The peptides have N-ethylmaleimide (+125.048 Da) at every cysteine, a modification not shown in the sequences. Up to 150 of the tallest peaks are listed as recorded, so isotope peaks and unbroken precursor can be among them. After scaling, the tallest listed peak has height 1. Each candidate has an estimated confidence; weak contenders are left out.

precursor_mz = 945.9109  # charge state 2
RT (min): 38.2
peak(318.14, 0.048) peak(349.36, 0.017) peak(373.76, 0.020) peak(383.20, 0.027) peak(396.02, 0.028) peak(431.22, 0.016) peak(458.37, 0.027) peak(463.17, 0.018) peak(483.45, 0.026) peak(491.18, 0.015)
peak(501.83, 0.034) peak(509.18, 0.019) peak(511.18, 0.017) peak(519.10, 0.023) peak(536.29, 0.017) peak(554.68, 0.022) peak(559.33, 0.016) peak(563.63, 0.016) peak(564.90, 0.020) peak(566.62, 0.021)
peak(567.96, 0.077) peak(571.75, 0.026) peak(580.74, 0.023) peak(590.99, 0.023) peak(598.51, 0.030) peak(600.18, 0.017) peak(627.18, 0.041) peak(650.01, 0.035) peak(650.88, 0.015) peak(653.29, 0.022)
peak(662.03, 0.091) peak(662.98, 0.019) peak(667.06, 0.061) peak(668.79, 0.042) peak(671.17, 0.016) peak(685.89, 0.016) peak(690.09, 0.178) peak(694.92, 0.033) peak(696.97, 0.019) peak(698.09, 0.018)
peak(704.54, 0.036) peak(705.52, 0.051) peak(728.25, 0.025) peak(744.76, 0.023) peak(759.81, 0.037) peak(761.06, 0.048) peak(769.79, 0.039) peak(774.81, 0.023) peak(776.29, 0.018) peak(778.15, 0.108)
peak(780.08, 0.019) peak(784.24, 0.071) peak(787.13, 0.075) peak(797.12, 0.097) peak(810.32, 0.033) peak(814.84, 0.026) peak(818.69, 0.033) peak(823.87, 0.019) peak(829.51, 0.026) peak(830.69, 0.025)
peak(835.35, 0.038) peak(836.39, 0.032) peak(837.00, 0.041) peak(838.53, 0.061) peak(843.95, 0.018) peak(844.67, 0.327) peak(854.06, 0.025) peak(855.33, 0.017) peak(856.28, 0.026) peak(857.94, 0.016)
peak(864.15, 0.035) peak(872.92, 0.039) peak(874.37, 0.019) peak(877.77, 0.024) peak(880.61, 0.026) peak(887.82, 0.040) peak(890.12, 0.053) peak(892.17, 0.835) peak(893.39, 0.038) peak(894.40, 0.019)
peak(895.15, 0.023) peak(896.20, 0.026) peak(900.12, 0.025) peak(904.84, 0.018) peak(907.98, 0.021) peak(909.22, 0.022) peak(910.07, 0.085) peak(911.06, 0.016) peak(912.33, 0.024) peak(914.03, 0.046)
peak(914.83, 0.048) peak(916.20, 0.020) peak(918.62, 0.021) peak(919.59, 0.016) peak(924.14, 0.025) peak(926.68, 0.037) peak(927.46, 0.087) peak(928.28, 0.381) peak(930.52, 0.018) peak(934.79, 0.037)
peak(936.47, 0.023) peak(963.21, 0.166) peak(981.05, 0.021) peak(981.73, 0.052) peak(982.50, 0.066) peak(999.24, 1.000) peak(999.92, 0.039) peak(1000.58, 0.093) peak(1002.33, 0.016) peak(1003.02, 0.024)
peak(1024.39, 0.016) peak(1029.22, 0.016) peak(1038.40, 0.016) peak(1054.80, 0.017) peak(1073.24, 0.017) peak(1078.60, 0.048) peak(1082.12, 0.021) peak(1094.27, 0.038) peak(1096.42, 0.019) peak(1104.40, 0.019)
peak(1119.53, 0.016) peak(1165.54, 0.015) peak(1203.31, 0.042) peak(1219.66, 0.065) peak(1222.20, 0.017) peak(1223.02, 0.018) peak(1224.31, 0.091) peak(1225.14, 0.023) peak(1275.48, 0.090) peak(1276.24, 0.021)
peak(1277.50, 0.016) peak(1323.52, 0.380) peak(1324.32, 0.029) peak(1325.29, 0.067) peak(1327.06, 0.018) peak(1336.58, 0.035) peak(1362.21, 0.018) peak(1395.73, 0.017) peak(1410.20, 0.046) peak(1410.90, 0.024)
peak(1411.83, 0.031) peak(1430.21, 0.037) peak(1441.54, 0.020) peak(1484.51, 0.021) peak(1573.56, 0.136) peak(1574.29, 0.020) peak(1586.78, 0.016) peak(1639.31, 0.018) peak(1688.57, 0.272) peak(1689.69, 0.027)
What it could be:
* HNGM[Oxidation]VNQMAPQVSYDPS (prob. 98%)
PTMs: oxidation on M4
Explained intensity: 51%
Bond coverage: 7 of 16
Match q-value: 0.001
Protein's organism: Mus musculus
Measured neutral mass: 1889.807 Da
Peptide ends: one end was not made by the enzyme
Stretches of unproven order: H1-Q7, P10-Q11, S13-Y14, P16-S17
Fragment assignments:
y(5): 567.96
b(12) 2+: 662.03
y(6): 667.06
y(7)-NH3: 778.15
b(7): 797.12
b(15) 2+: 844.67
y(8): 892.17
b(8)-H2O: 910.07
b(8): 928.28
y(9): 963.21
b(9): 999.24
y(10): 1094.27
b(11): 1224.31
b(11) iso1: 1225.14
b(12): 1323.52
b(14): 1573.56
b(15): 1688.57
b(15) iso1: 1689.69

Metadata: The digest was prepared with trypsin. For these measurements the instrument was Orbitrap Fusion Lumos and fragmentation was done by CID. Fragment m/z values are accurate only to about 0.5.